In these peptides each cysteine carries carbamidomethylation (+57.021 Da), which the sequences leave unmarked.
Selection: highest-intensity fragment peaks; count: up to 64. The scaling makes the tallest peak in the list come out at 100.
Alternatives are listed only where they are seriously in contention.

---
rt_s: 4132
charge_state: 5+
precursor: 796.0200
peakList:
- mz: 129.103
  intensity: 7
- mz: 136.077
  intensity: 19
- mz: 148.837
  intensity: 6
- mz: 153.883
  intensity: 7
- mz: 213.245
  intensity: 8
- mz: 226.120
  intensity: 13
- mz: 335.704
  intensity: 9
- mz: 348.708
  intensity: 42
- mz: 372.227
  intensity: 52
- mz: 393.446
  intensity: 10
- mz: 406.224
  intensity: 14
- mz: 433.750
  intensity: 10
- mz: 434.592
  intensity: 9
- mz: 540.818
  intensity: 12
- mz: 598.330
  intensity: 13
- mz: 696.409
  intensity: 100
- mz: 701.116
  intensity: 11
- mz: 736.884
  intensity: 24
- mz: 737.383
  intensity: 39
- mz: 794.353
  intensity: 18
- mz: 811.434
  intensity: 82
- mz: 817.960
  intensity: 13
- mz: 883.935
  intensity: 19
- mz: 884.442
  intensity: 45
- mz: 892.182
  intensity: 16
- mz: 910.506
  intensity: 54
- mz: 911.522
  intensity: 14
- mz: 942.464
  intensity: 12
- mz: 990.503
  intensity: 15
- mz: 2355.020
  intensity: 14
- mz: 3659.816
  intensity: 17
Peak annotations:
372.227  y3
696.409  y6
348.708  y6^2+
811.434  y7
406.224  y7^2+
910.506  y8
129.103  y1-18
226.120  internal-QP
136.077  imm Y
Suggested sequence: MKVEVLPALTDNYMYLVIDDETKEAAIVDPVQPQK (toss-up)

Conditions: Taxonomy: Homo sapiens. Peptides were fragmented with HCD.